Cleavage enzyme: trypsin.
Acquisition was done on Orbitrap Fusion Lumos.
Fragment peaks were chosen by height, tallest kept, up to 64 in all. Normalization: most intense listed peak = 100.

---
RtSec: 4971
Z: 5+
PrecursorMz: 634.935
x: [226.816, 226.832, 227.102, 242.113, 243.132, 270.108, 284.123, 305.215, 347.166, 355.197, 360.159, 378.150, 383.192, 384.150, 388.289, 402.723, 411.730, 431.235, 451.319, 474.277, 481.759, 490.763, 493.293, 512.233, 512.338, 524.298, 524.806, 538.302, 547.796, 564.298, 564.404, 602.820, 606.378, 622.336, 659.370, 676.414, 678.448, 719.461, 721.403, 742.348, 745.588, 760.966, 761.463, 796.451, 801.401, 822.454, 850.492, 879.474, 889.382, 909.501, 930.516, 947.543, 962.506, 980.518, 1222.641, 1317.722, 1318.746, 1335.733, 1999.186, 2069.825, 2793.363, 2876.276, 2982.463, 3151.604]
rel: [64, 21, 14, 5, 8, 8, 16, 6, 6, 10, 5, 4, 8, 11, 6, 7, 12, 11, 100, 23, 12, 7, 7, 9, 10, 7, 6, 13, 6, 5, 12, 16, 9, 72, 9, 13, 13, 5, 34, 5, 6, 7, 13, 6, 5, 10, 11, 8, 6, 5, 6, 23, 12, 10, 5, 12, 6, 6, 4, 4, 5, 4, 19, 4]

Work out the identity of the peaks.
451.319  y1 +K[TMTpro]
564.404  y2 +I
678.448  y3 +N
850.492  y5 +GD
947.543  y6 +P
474.277  y6^2
547.796  y7^2 +M[Oxidation]
622.336  b3 +[TMTpro]-TTD
721.403  b4 +V
822.454  b5 +T
879.474  b6 +G
980.518  b7 +T
1222.641  b9 +IE
1335.733  b10 +L
930.516  y6-17
962.506  b7-18
1317.722  b10-18
227.102  PE internal
243.132  IE internal
270.108  PGD internal
284.123  PEG internal
360.159  VEM internal
378.150  MVM[Oxidation] internal
383.192  PEGV internal
384.150  PGDN internal
512.233  PEGVE internal
305.215  whole tag

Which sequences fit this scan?
[TMTpro]-TTDVTGTIELPEGVEMVM[Oxidation]PGDNIK[TMTpro] (prob. 90%); or [TMTpro]-TTDVTGTIELPEGVEM[Oxidation]VMPGDNIK[TMTpro] (prob. 10%)
The doubt is over which residue is modified.

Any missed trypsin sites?
None.

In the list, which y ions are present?
y1, y2, y3, y5, y6 and y7.

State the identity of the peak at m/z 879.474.
m/z 879.474, ion b6, the first 6 residues (TTDVTG), charge 1+.